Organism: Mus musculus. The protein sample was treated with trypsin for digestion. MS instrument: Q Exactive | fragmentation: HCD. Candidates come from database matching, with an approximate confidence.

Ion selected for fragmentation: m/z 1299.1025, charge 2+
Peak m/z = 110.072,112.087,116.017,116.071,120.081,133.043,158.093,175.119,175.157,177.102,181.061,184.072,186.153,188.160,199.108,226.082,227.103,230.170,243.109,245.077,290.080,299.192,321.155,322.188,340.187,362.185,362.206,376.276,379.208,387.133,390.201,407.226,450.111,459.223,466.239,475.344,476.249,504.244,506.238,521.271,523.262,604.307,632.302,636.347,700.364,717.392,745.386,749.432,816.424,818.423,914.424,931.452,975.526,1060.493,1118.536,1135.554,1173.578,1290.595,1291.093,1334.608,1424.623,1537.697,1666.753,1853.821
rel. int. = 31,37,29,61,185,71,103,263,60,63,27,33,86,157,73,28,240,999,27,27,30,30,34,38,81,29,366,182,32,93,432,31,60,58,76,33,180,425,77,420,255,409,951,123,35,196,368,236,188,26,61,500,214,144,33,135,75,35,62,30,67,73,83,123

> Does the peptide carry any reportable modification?
Yes - a TMT 6/10/11-plex tag on the N-terminus, carbamidomethylation on C1, carbamidomethylation on C9 and carbamidomethylation on C11.

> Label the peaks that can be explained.
- y1, 175.119
- y2, 322.188
- y3, 379.208
- y4, 466.239
- y5, 523.262
- y6, 636.347
- y7, 749.432
- y9, 975.526
- y10, 1135.554
- y12, 1424.623
- y14, 1666.753
- b1, 390.201
- b2, 504.244
- b3, 632.302
- b4, 745.386
- b5, 816.424
- b6, 931.452
- b7, 1060.493
- b8, 1173.578
- y1-NH3, 158.093
- y3-NH3, 362.185
- y5-NH3, 506.238
- y10-NH3, 1118.536
- b6-NH3, 914.424
- a1, 362.206
- a2, 476.249
- a3, 604.307
- a4, 717.392
- parent-NH3++, 1290.595
- int(PE-CO), 199.108
- int(PE), 227.103
- int(NQ), 243.109
- int(DE), 245.077
- int(C(+57.02)E), 290.080
- int(PEL), 340.187
- int(EC(+57.02)P), 387.133
- int(C(+57.02)EC(+57.02)), 450.111
- imm R-NH3, 112.087
- imm F, 120.081
- imm C(cam), 133.043
- intact tag, 230.170
- parent-NH3++ 13C, 1291.093

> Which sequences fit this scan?
(+229.16)-C(+57.02)NQIADELC(+57.02)EC(+57.02)PELLGSGFR (very high)

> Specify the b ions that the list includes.
b1, b2, b3, b4, b5, b6, b7 and b8.

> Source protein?
Glutamate--cysteine ligase catalytic subunit (Gclc, P97494), residues 605 to 624.

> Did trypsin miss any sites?
None were missed.